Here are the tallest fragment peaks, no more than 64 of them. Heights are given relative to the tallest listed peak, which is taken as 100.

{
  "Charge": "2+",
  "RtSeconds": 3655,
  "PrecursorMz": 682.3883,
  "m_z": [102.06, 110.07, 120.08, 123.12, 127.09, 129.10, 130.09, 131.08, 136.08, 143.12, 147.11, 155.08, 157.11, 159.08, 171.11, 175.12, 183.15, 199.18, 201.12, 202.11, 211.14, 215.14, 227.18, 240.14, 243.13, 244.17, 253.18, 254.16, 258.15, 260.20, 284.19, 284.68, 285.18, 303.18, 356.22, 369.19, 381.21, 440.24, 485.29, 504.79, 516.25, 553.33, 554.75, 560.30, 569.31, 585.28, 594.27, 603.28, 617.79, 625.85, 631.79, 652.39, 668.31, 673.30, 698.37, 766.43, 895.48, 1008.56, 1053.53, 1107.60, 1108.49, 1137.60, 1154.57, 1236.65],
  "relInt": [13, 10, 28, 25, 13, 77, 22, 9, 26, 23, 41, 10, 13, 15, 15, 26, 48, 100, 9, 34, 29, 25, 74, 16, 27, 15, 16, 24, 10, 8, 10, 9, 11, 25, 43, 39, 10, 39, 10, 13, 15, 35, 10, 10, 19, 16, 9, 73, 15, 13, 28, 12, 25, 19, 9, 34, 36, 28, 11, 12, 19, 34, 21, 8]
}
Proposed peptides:
1. LLELENVLHQR (confidence 99%)
Calculated mass: 1362.7619 Da; Error: +0.1 ppm; Explained intensity: 38%; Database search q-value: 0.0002; Order not shown by the fragments: none
What each peak is:
ion	m/z
y1	175.12
y2	303.18
y3	440.24
y4	553.33
y5	652.39
y6	766.43
y7	895.48
y8	1008.56
y8^2	504.79
y9	1137.60
y9^2	569.31
y10^2	625.85
b2	227.18
b3	356.22
y1-18	157.11
y9-18^2	560.30
a2	199.18
E immonium	102.06
H immonium	110.07

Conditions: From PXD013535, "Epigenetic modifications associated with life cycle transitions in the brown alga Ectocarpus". Species sampled: Ectocarpus siliculosus. Conditions of this sample: strain: Ec32; material: histones from isolated nuclei; extract: acid-extracted histones, SDS-PAGE gel band, protease digest. Proteins were subjected to digestion with trypsin. MS instrument: Q Exactive HF-X | fragmentation: HCD.